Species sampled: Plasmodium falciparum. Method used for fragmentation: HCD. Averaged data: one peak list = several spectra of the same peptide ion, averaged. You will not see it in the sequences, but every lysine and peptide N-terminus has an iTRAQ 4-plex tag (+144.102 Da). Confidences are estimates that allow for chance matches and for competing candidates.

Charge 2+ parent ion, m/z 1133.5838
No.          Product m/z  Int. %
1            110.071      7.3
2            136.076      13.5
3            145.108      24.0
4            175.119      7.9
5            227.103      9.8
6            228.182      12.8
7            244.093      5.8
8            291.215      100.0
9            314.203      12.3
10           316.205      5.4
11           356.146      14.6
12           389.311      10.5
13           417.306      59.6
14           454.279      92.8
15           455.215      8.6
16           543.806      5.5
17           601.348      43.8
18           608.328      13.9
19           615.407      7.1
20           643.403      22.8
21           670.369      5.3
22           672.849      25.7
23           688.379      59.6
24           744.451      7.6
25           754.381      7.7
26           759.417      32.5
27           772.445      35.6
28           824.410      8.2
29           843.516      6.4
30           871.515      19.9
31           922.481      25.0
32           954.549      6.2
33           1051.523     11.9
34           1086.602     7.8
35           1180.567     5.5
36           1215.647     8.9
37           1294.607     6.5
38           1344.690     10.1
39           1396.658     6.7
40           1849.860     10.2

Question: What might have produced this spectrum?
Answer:
1. KPEEVTNEEYASFYK - 0.99

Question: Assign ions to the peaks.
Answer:
- y(1), 291.215
- y(2), 454.279
- b(1), 417.306
- y(4), 688.379
- y(3), 601.348
- b(4), 772.445
- y(5), 759.417
- b(9)++, 672.849
- y(6), 922.481
- whole tag, 145.108
- b(3), 643.403
- b(5), 871.515
- int(PEE), 356.146
- b(8)++, 608.328
- imm. Y, 136.076
- y(7), 1051.523
- a(1), 389.311
- y(14), 1849.860
- b(9), 1344.690
- int(PE), 227.103
- b(8), 1215.647
- int(PEEV), 455.215
- b(12)-H2O++, 824.410
- b(7), 1086.602
- b(10)++, 754.381
- a(4), 744.451
- a(3), 615.407
- y(9), 1294.607
- a(5), 843.516
- b(6)-H2O, 954.549
- int(NE), 244.093
- y(8), 1180.567
- b(7)++, 543.806
- y(4)-H2O, 670.369

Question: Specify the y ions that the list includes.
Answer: y1, y2, y3, y4, y5, y6, y7, y8, y9 and y14.